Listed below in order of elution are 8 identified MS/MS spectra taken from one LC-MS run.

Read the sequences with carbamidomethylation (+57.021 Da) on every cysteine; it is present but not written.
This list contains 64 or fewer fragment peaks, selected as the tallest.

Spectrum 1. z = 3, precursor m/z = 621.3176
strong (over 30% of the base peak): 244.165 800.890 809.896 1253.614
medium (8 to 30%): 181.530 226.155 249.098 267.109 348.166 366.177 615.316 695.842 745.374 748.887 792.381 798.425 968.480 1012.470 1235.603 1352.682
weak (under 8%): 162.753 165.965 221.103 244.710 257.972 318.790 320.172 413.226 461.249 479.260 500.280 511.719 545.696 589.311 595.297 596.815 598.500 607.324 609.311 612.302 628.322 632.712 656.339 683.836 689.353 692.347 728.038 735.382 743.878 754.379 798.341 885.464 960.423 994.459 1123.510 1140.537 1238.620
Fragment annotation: 244.165: y2 +PK, 968.480: y8, 628.322: y11^2 +SSL, 692.347: y12^2 +Q, 748.887: y13^2 +L, 798.425: y14^2 +V, 267.109: b2 +EH, 366.177: b3 +V, 479.260: b4 +L, 607.324: b5 +Q, 809.896: b14^2, 226.155: y2-H2O, 735.382: y6-H2O, 683.836: y12-NH3^2, 249.098: b2-H2O, 348.166: b3-H2O, 461.249: b4-H2O, 589.311: b5-H2O, 743.878: b13-NH3^2, 800.890: b14-H2O^2, 615.316: precursor-H2O^3
Top hit: EHVLQSSLSQEHKDPK - 90%
Explained intensity: 63%
Bonds covered: 6 of 15
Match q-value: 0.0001

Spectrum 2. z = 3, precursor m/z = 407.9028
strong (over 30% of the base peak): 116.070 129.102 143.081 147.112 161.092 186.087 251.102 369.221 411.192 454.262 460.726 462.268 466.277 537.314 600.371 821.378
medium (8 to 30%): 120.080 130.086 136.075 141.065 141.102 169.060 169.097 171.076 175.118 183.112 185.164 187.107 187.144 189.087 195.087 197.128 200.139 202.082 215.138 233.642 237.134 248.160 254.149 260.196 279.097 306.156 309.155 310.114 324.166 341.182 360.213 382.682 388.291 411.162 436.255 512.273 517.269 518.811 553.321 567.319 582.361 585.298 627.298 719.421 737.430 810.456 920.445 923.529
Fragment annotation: 147.112: y1 +K, 260.196: y2 +L, 388.291: y3 +K, 600.371: y5 +PD, 737.430: y6 +H, 369.221: y6^2, 923.529: y8 +SV, 462.268: y8^2, 518.811: y9^2 +I, 186.087: b2 +AN, 129.102: y1-H2O, 130.086: y1-NH3, 582.361: y5-H2O, 719.421: y6-H2O, 360.213: y6-H2O^2, 567.319: y10-NH3^2, 169.060: b2-NH3, 306.156: internal SVH-H2O, 324.166: internal SVH, 341.182: internal PDK, 454.262: internal PDKL
Top hit: ANISVHPDKLK - 99%
Explained intensity: 37%
Bonds covered: 7 of 10
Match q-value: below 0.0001

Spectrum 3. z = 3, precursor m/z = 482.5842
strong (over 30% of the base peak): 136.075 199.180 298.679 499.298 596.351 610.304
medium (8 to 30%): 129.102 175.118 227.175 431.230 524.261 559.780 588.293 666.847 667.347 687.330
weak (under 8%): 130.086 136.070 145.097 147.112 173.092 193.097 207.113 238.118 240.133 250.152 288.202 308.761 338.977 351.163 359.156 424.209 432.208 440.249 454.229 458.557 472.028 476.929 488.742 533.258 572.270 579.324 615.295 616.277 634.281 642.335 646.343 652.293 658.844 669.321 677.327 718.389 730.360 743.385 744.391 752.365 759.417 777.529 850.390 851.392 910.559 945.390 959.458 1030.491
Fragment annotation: 175.118: y1 +R, 499.298: y4 +PVQ, 250.152: y4^2, 596.351: y5 +P, 298.679: y5^2, 759.417: y6 +Y, 658.844: y11^2, 687.330: b6, 850.390: b7 +Y, 579.324: y5-NH3, 240.133: b2-H2O, 454.229: b4-H2O, 669.321: b6-H2O, 136.075: imm. Y
Top hit: EKVDSQYPPVQR - 90%
Explained intensity: 39%
Bonds covered: 5 of 11
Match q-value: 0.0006

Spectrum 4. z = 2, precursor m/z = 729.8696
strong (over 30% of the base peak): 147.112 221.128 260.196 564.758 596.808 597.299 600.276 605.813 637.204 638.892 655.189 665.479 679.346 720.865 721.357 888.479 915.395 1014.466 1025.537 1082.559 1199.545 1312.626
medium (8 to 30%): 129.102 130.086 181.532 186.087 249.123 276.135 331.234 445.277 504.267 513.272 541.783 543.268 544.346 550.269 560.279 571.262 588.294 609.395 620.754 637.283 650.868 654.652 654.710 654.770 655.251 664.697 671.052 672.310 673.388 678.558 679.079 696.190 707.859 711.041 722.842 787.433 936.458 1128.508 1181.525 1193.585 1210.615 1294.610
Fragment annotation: 147.112: y1 +K, 260.196: y2 +I, 331.234: y3 +A, 445.277: y4 +N, 544.346: y5 +V, 673.388: y6 +E, 787.433: y7 +N, 888.479: y8 +T, 1025.537: y9 +H, 513.272: y9^2, 1082.559: y10 +G, 541.783: y10^2, 1210.615: y11 +Q, 605.813: y11^2, 679.346: y12^2 +F, 249.123: b2 +TF, 571.262: b5 +QGH, 672.310: b6 +T, 915.395: b8 +NE, 1014.466: b9 +V, 1128.508: b10 +N, 564.758: b10^2, 1199.545: b11 +A, 600.276: b11^2, 1312.626: b12 +I, 129.102: y1-H2O, 130.086: y1-NH3, 504.267: y9-H2O^2, 1193.585: y11-NH3, 596.808: y11-H2O^2, 597.299: y11-NH3^2, 1181.525: b11-H2O, 1294.610: b12-H2O, 221.128: a2, 543.268: a5, 720.865: precursor-H2O^2, 721.357: precursor-NH3^2, 186.087: internal QG, 276.135: internal FQ
Top hit: TFQGHTNEVNAIK - 99%
Explained intensity: 71%
Bonds covered: 12 of 12
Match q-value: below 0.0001

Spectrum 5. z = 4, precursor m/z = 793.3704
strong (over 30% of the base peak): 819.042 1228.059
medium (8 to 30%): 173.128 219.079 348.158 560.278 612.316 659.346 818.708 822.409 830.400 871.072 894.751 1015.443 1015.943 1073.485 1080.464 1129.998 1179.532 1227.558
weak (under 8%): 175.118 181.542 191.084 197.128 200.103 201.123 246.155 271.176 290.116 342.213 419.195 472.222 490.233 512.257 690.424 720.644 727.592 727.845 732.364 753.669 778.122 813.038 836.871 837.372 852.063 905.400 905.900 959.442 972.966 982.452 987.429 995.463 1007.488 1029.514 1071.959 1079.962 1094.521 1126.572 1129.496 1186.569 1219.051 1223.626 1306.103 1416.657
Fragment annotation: 175.118: y1 +R, 246.155: y2 +A, 512.257: y4 +EH, 836.871: y14^2, 905.400: y15^2 +H, 1015.443: y17^2 +GY, 1079.962: y18^2 +E, 1227.558: y21^2 +PVV, 818.708: y21^3, 201.123: b2 +SI, 348.158: b3 +M[Oxidation], 419.195: b4 +A, 490.233: b5 +A, 1129.496: b22^2, 1219.051: y21-NH3^2, 472.222: b5-H2O, 173.128: a2, 200.103: internal AAG, 290.116: internal M[Oxidation]AA, 837.372: y14^2+i, 905.900: y15^2+i, 1015.943: y17^2+i, 1080.464: y18^2+i, 1129.998: b22^2+i
Top hit: SIM[Oxidation]AAAGVPVVEGYHGEDQSDQCLKEHAR - 90%
Explained intensity: 30%
Bonds covered: 13 of 28
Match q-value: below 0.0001

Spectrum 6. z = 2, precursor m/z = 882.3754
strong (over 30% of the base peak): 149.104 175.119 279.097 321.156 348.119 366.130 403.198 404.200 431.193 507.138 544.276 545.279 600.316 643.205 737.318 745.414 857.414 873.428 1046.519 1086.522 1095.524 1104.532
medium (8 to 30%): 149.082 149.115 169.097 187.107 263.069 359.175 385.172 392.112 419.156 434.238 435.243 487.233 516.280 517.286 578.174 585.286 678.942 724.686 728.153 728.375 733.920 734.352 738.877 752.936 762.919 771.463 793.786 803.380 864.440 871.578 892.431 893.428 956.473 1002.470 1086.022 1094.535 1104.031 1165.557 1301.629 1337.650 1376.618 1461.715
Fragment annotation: 187.107: y2 +AP, 359.175: b3 +MVQ, 487.233: b4 +Q, 600.316: b5 +L, 728.375: b6 +Q, 857.414: b7 +E, 169.097: y2-H2O
Top hit: MVQQLQEDVDM[Oxidation]EDAP - 90%
Explained intensity: 9%
Bonds covered: 6 of 14
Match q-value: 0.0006

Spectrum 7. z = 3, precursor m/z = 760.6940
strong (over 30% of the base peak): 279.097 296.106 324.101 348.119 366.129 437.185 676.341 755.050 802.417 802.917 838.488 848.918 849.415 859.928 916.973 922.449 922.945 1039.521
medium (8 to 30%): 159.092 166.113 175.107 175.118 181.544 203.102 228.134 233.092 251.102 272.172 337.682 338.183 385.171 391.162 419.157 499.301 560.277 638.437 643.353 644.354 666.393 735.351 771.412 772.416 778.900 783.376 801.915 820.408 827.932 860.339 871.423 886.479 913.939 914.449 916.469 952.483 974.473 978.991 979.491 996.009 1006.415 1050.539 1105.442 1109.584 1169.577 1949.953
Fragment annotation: 175.118: y1 +R, 272.172: y2 +P, 499.301: y4 +NI, 838.488: y7 +PKN, 735.351: y13^2, 820.408: y15^2 +GL, 848.918: y16^2 +G, 922.449: y17^2 +F, 978.991: y18^2 +L, 324.101: b2 +CY, 437.185: b3 +L, 783.376: y14-NH3^2, 913.939: y17-NH3^2, 296.106: a2, 228.134: internal GGL, 849.415: y16^2+i, 914.449: y17-NH3^2+i, 979.491: y18^2+i
Top hit: CYLFGGLANDSEDPKNNIPR - 99%
Explained intensity: 32%
Bonds covered: 9 of 19
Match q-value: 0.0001

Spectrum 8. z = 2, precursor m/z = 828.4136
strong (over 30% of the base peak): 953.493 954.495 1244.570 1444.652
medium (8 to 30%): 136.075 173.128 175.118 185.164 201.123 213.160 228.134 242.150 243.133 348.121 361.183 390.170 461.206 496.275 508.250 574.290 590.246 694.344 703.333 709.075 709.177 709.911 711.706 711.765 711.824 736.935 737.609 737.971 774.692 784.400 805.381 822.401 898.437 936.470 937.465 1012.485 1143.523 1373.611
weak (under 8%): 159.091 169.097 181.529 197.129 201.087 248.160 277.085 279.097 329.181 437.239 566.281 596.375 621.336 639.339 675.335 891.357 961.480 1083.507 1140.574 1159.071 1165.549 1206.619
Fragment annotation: 953.493: y8, 390.170: b3 +LM[Oxidation]E, 461.206: b4 +A, 574.290: b5 +L, 703.333: b6 +E, 242.150: y2-H2O, 243.133: y2-NH3, 936.470: y8-NH3, 197.129: b2-CH4SO, 675.335: a6
Top hit: LM[Oxidation]EALEPPLEEQQI - 90%
Explained intensity: 17%
Bonds covered: 4 of 13
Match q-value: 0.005

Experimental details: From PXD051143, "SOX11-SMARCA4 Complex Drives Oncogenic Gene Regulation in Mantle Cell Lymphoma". The sample was taken from Homo sapiens. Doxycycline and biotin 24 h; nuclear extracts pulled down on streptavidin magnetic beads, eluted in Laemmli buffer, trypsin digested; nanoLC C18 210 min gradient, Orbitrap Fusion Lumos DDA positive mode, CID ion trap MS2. The peptides come from proteins digested with trypsin. For these measurements the instrument was Orbitrap Fusion Lumos and fragmentation was done by HCD.